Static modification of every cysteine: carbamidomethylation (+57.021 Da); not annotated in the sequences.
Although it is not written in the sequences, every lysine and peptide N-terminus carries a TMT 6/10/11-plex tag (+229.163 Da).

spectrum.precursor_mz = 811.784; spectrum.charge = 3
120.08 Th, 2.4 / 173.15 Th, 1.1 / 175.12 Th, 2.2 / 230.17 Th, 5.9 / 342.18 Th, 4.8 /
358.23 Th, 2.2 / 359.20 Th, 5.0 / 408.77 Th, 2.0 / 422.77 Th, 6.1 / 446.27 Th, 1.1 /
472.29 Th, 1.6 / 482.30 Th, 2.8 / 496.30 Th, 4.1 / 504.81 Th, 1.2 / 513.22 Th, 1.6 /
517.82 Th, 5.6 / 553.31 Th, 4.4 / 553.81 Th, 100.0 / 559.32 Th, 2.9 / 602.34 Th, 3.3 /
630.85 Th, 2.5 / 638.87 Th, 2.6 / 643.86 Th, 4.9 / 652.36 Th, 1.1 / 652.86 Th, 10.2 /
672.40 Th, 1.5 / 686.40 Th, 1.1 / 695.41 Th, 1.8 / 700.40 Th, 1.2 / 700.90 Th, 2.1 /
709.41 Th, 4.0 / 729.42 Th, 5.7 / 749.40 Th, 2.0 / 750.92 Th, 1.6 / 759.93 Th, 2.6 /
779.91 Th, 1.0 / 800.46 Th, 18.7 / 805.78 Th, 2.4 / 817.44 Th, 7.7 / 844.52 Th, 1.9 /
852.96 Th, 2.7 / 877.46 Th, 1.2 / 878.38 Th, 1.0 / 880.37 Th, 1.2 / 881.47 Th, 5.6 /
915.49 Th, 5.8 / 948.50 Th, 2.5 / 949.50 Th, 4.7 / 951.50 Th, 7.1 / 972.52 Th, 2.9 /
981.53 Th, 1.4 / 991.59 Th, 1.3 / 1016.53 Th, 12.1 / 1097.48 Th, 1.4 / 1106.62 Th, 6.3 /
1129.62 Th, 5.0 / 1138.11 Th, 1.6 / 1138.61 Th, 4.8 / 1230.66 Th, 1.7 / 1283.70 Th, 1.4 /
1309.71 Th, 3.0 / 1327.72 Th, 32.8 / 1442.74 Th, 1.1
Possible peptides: {"QKEFDPTITDAGLSLPSR": "99%"}
Modified residues: only the fixed ones
Elemental formula: C102[13C]8H179N25[15N]2O34
Monoisotopic mass: 2432.3317 Da
Share of listed intensity explained: 83%
Bond coverage: 15 of 17
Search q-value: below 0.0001
Species: Felis catus
Precursor neutral mass: 2432.330 Da
Residues the ladder does not order: K2-E3, P16-S17
Peaks accounted for: 120.08 immonium F | 175.12 y1 | 230.17 intact tag | 342.18 y3-NH3 | 358.23 b1 | 359.20 y3 | 422.77 b3(2+) | 472.29 y4 | 496.30 b4(2+) | 553.81 b5(2+) | 559.32 y5 | 602.34 b6(2+) | 643.86 b7-H2O(2+) | 652.86 b7(2+) | 672.40 y6 | 700.40 b8-H2O(2+) | 709.41 b8(2+) | 729.42 y7 | 749.40 int. KEFD | 750.92 b9-H2O(2+) | 759.93 b9(2+) | 800.46 y8 | 805.78 p-H2O(3+) | 817.44 b10(2+) | 844.52 b3 | 852.96 b11(2+) | 881.47 b12(2+) | 915.49 y9 | 972.52 b14-H2O(2+) | 981.53 b14(2+) | 991.59 b4 | 1016.53 y10 | 1106.62 b5 | 1129.62 y11 | 1230.66 y12 | 1309.71 y13-H2O | 1327.72 y13 | 1442.74 y14

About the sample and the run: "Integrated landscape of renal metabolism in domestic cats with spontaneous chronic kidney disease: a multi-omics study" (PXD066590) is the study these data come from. The biological material was derived from Felis catus. Experimental condition: material: kidney cortex. Digested with trypsin. Acquisition instrument: Orbitrap Fusion Lumos.